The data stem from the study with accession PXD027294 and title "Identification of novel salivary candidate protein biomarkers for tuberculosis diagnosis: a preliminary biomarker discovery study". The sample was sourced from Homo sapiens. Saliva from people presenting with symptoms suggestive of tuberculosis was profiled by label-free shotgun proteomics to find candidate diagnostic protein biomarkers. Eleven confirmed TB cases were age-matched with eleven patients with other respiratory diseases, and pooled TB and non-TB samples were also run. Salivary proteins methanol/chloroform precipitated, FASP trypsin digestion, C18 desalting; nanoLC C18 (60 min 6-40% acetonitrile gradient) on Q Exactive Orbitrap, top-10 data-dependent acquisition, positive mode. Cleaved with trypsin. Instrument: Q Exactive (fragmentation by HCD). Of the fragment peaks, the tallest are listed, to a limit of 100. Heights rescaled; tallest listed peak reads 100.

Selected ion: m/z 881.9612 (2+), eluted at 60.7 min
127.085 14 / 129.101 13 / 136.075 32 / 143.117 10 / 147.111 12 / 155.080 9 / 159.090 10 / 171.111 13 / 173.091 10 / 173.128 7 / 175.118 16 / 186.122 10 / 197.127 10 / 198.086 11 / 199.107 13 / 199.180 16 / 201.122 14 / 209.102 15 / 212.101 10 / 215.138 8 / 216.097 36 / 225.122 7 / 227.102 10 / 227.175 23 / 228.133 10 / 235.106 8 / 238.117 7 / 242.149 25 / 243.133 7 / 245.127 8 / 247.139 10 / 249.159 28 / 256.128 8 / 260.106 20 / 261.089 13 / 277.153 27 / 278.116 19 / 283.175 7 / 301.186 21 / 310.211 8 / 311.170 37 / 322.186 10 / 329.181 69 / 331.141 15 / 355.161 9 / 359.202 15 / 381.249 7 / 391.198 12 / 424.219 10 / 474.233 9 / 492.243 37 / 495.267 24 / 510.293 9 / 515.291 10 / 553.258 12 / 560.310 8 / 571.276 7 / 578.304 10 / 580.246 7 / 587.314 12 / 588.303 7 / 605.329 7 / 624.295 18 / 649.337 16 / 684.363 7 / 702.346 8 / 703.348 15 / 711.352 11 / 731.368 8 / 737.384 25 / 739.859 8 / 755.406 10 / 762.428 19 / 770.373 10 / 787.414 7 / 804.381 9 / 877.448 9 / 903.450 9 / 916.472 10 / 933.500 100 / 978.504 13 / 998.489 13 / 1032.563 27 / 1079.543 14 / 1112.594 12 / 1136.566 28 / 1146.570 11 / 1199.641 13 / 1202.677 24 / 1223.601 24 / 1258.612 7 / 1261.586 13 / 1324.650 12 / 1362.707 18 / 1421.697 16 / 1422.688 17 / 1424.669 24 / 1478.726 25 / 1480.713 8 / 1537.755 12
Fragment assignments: 175.118: y1, 731.368: y7, 1421.697: y15, 711.352: y15^2, 227.175: b2, 560.310: b5, 1146.570: b12, 770.373: y8-18, 702.346: y15-18^2, 199.180: a2
Peptide call: LIDAFGALSSGNGAVSQR
Match probability: 30%
Other candidates: something unlisted, 70%
Neutral mass: 1761.908 Da